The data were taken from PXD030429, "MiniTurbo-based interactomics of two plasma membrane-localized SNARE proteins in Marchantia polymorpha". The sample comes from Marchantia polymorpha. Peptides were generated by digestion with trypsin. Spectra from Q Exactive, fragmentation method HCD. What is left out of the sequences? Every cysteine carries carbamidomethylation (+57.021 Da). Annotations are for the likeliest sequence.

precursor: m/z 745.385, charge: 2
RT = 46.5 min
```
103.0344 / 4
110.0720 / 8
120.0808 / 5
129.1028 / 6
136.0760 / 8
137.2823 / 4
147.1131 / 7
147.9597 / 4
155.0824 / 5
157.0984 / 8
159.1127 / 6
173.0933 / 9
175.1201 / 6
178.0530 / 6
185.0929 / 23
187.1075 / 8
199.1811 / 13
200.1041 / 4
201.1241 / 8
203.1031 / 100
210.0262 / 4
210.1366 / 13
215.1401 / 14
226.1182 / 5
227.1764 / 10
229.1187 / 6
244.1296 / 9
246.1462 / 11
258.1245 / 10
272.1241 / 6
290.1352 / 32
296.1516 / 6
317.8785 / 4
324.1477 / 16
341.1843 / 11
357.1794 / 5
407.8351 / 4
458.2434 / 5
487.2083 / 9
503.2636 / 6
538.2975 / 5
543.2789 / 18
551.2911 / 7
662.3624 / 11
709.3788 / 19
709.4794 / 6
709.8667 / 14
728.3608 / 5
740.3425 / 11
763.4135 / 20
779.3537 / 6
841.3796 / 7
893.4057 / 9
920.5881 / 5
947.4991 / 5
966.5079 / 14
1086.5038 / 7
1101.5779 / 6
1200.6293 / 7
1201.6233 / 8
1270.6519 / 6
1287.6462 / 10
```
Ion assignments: [(203.1031, "y2"), (290.1352, "y3"), (543.2789, "y6"), (187.1075, "b2"), (662.3624, "b6"), (763.4135, "b7"), (947.4991, "b9"), (1101.5779, "b11"), (551.2911, "b11++"), (1200.6293, "b12"), (185.0929, "y2-H2O"), (272.1241, "y3-H2O"), (1270.6519, "b13-NH3"), (159.1127, "a2"), (129.1028, "int GV-CO"), (155.0824, "int PG"), (157.0984, "int GV"), (215.1401, "int LT"), (226.1182, "int PQ"), (244.1296, "int GVS"), (341.1843, "int SPGV"), (110.0720, "imm. H"), (1201.6233, "b12 M+1")]
Candidates: {"VSPQHLTPSPGVSPS": 0.99}
Explained intensity: 52%; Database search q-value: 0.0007; Stretches of unproven order: V1-S2, P3-L6, P8-S9, P10-G11, P14-S15